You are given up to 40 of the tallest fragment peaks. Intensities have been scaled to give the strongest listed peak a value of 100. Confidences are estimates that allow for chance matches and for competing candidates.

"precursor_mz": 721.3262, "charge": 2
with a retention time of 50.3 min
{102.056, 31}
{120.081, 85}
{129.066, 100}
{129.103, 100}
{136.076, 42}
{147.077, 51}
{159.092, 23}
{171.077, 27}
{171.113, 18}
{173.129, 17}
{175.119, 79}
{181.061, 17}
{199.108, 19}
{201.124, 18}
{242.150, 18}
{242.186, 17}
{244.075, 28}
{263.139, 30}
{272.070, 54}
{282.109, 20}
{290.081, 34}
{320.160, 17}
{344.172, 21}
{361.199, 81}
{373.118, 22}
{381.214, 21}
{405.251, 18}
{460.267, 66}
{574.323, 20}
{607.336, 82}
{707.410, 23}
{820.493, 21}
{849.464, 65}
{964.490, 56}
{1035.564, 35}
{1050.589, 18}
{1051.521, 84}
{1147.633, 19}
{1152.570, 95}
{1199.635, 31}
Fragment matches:
| m/z | ion |
|---|---|
| 175.119 | y1 |
| 361.199 | y2 |
| 460.267 | y3 |
| 607.336 | y4 |
| 849.464 | y6 |
| 964.490 | y7 |
| 1051.521 | y8 |
| 1152.570 | y9 |
| 290.081 | b2 |
| 344.172 | y2-NH3 |
| 272.070 | b2-H2O |
| 373.118 | b3-H2O |
| 102.056 | a1 |
| 120.081 | Imm-F |
| 159.092 | Imm-W |
First choice: EC(+57.02)TSDELFVWR - firm
PTMs: carbamidomethylation on C2 | Formula: C63H92N16O21S | Calculated mass: 1440.6344 Da | Precursor error: +2.4 ppm | Neutral mass: 1440.638 Da

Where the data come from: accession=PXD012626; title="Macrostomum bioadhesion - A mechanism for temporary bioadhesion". Sample from Macrostomum lignano. Digest: trypsin. Spectra from Q Exactive, fragmentation method HCD.